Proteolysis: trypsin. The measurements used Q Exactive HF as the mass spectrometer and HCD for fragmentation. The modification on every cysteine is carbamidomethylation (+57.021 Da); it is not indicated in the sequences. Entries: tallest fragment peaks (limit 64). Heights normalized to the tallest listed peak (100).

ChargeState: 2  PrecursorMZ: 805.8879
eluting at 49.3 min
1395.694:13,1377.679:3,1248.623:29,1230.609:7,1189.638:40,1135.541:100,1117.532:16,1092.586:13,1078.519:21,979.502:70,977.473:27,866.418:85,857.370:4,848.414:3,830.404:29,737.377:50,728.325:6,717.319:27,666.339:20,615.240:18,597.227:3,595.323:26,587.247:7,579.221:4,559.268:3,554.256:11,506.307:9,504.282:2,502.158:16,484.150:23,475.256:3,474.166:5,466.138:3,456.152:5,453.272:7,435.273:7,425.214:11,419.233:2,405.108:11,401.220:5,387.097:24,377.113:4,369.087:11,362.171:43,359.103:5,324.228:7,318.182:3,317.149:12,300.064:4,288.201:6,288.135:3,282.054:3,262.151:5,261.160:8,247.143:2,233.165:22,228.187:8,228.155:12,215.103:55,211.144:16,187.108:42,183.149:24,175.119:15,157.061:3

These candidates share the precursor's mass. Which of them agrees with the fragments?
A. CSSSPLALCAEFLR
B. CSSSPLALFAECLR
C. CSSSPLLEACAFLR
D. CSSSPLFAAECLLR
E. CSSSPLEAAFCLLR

C - CSSSPLLEACAFLR.

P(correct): 99%
Fragment matches: 175.119 is y1, 288.201 is y2, 324.228 is int(PLL), 435.273 is y3, 453.272 is int(PLLE), 506.307 is y4, 595.323 is y10++, 666.339 is y5, 737.377 is y6, 848.414 is y7-H2O, 866.418 is y7, 979.502 is y8, 1092.586 is y9, 1189.638 is y10
Probably mixed in: DVFLGTFLYEYSR (2+), giving 215.103 is b2, 262.151 is y2, 362.171 is b3, 425.214 is y3, 475.256 is b4, 554.256 is y4, 717.319 is y5, 830.404 is y6, 977.473 is y7, 1078.519 is y8, 1135.541 is y9, 1248.623 is y10, 1395.694 is y11